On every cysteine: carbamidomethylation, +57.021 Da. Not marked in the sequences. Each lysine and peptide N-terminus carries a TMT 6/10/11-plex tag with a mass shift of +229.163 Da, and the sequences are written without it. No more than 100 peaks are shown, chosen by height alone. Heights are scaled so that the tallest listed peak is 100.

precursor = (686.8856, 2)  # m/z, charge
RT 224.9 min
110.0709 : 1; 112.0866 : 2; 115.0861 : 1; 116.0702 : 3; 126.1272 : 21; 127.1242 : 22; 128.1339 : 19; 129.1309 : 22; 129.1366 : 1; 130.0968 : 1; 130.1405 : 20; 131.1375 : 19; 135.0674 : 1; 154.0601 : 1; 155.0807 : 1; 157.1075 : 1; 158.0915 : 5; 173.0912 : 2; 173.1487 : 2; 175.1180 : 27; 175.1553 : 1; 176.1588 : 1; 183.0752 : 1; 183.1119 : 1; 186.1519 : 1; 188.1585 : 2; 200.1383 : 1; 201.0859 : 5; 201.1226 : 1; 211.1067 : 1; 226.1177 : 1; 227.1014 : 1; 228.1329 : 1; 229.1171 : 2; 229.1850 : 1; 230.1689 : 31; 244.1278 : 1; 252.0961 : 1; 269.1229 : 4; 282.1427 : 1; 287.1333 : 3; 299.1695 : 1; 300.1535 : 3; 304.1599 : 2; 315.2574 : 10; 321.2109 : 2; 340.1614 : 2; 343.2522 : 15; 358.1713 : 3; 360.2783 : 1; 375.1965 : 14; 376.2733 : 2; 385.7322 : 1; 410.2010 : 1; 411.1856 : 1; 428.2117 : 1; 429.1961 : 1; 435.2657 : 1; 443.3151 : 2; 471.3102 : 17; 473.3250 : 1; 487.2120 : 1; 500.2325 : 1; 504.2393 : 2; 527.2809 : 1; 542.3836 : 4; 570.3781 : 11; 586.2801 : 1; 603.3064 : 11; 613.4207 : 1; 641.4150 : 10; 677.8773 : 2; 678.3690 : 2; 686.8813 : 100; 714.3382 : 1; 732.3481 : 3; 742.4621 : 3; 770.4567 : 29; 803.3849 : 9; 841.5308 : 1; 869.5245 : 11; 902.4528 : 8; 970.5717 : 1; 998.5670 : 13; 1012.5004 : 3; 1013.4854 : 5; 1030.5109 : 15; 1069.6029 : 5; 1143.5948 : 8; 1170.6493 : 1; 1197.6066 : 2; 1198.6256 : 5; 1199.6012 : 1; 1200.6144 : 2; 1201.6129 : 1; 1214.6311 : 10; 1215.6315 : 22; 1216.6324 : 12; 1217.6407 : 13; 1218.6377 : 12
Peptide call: LQVAEVEAER [0.99]
Mass error: +0.4 ppm
Cleavages seen: 9 of 9
From protein: Flagellar associated protein (CHLRE_09g387689v5, A0A2K3DDV4)
Location: 262-271
Residues the ladder does not order: none
Peaks accounted for: 175.1180 y1+ | 304.1599 y2+ | 375.1965 y3+ | 504.2393 y4+ | 603.3064 y5+ | 732.3481 y6+ | 803.3849 y7+ | 902.4528 y8+ | 1030.5109 y9+ | 343.2522 b1+ | 471.3102 b2+ | 570.3781 b3+ | 641.4150 b4+ | 770.4567 b5+ | 869.5245 b6+ | 998.5670 b7+ | 1069.6029 b8+ | 157.1075 y1-H2O+ | 158.0915 y1-NH3+ | 287.1333 y2-NH3+ | 358.1713 y3-NH3+ | 487.2120 y4-NH3+ | 586.2801 y5-NH3+ | 714.3382 y6-H2O+ | 1012.5004 y9-H2O+ | 1013.4854 y9-NH3+ | 315.2574 a1+ | 443.3151 a2+ | 542.3836 a3+ | 613.4207 a4+ | 742.4621 a5+ | 841.5308 a6+ | 970.5717 a7+ | 677.8773 prec-H2O++ | 678.3690 prec-NH3++ | 686.8813 prec++ | 173.0912 int AE-CO | 183.0752 int AE-H2O | 200.1383 int QV-CO | 201.0859 int AE | 201.1226 int EV-CO | 211.1067 int EV-H2O | 228.1329 int QV | 229.1171 int EV | 282.1427 int VAE-H2O | 299.1695 int QVA | 300.1535 int VAE | 428.2117 int QVAE | 429.1961 int AEVE | 112.0866 imm R-NH3 | 230.1689 tag ion | 126.1272 reporter | 127.1242 reporter | 128.1339 reporter | 129.1309 reporter | 129.1366 reporter | 130.1405 reporter | 131.1375 reporter

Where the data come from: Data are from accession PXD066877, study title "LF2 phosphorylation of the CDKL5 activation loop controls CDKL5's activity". The sample was sourced from Chlamydomonas reinhardtii. Recorded for this sample: method: TMT 6-plex, Q Exactive Plus. Peptides were produced with trypsin as the protease. The peptide ions were fragmented by HCD.